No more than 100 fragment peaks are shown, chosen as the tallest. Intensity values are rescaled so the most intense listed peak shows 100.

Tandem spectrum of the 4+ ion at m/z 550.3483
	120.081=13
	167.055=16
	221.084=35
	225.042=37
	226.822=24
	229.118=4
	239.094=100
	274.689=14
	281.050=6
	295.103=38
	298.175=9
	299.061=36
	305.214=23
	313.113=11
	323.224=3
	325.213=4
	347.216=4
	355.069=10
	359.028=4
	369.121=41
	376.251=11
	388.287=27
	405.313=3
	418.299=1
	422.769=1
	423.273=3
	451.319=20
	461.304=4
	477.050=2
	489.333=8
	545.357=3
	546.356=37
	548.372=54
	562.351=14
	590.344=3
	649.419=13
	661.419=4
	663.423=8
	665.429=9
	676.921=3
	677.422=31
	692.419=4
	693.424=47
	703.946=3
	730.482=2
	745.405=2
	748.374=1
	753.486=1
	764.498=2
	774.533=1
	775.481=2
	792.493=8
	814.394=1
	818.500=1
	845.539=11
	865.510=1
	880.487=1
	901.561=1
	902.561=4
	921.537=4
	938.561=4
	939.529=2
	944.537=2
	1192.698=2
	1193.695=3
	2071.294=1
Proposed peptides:
1. (tmtpro)-ALGFVEK(tmtpro)PVTPK(tmtpro), high, 99%
Modifications: a TMTpro tag on the N-terminus, a TMTpro tag on K7 and a TMTpro tag on K12
Formula: C85[13C]21H175N17[15N]6O25
Error: -0.7 ppm
Share of listed intensity explained: 42%
Backbone bonds with an ion: 10 of 11
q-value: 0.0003
From protein: Uncharacterized protein (Bd0984, Q6MP79)
Residues: 104-115
Taxon: Bdellovibrio bacteriovorus
Measured neutral mass: 2197.364 Da
Assigned peaks: [(451.32, "y1"), (548.37, "y2"), (274.69, "y2++"), (649.42, "y3"), (325.21, "y3++"), (845.54, "y5"), (423.27, "y5++"), (703.95, "y7++"), (753.49, "y8++"), (376.25, "b1"), (489.33, "b2"), (546.36, "b3"), (693.42, "b4"), (792.49, "b5"), (921.54, "b6"), (677.42, "b7++"), (775.48, "b9++"), (730.48, "y4-H2O"), (818.50, "y9-NH3++"), (665.43, "a4"), (764.50, "a5"), (298.18, "internal PVT"), (661.42, "internal VEK(tmtpro)"), (120.08, "imm. F"), (305.21, "cleaved tag")]

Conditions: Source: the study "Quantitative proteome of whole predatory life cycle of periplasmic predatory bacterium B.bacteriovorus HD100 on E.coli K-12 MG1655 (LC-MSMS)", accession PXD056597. Species: Bdellovibrio bacteriovorus HD100. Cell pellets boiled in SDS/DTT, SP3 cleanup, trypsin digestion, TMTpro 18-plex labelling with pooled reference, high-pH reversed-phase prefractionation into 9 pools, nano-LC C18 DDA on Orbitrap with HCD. The sample: strain: HD100 and K-12 MG1655; material: cell pellet; genotype: wild type; medium: Ca/HEPES buffer. Protein cleavage by trypsin. For these measurements the instrument was Orbitrap Fusion Lumos.